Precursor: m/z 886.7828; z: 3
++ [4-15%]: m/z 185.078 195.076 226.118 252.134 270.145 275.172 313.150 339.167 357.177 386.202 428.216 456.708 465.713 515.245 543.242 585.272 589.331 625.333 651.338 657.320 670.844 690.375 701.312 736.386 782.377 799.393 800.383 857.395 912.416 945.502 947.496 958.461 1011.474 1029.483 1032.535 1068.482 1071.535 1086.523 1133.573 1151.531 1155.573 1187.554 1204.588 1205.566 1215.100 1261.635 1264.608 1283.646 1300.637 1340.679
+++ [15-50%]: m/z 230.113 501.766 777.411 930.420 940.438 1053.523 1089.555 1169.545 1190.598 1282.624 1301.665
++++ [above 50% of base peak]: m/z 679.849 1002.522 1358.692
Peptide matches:
1) TQPSSGVDSAVGTLPATSPQSTSVQAKG 0.99
Calculated monoisotopic mass: 2657.3144 Da
Backbone bonds with an ion: 14 of 27
Source protein: Treacle protein (TCOF1, Q13428)
Protein positions: 1094-1121
Precursor neutral mass: 2657.327 Da
Residues the ladder does not order: T1-Q2, P3-V7, D8-A10, G12-T13, P19-Q20, S23-Q25, A26-G28
Peak identities: 1358.692 (y14); 1002.522 (y10); 679.849 (y14^2); 230.113 (b2); 1089.555 (y11); 501.766 (y10^2); 1169.545 (b13-18); 1190.598 (y12); 1282.624 (b14-18); 930.420 (b10); 777.411 (y8); 252.134 (int. PAT-18); 1071.535 (y11-18); 270.145 (int. PAT); 670.844 (y14-18^2); 543.242 (int. PSSGVD); 1300.637 (b14); 1029.483 (b11); 1187.554 (b13); 1340.679 (y14-18); 1283.646 (b27-17^2); 357.177 (int. PATS); 386.202 (y4-17); 589.331 (y6); 657.320 (b7); 226.118 (int. QP); 690.375 (y7); 275.172 (y3); 736.386 (y15^2); 1261.635 (y13); 428.216 (int. PSSGV); 313.150 (int. QPS); 1011.474 (b11-18)

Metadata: Sample species: Homo sapiens. Conditions of this sample: strain: HEK293T; material: cells. How were the ions fragmented? By HCD.